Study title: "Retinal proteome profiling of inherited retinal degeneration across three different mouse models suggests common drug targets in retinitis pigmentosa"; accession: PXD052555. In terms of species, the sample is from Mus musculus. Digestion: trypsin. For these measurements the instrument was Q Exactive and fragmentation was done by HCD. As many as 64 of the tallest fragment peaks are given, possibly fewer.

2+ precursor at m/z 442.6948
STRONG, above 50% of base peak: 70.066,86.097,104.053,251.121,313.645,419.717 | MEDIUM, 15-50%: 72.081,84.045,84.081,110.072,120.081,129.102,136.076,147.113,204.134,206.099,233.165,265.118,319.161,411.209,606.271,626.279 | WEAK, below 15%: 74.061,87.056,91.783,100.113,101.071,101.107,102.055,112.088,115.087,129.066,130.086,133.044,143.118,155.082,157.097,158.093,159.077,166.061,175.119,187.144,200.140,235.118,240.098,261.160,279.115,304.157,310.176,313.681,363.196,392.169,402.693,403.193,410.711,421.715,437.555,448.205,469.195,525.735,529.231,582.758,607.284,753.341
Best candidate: MFESENK 90%
Modified residues: none; Calculated monoisotopic mass: 883.3746 Da; Error: +0.5 ppm; Backbone bonds with an ion: 4 of 6; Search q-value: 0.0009; Protein's organism: Mus musculus; Order not fixed by the main ion series: E3-E5
Peak identities: 147.113 -> y1, 261.160 -> y2, 606.271 -> y5, 753.341 -> y6, 279.115 -> b2, 129.102 -> y1-18, 130.086 -> y1-17, 251.121 -> a2, 84.045 -> Imm-E-18, 84.081 -> Imm-K-17, 87.056 -> Imm-N, 101.107 -> Imm-K, 102.055 -> Imm-E, 104.053 -> Imm-M, 120.081 -> Imm-F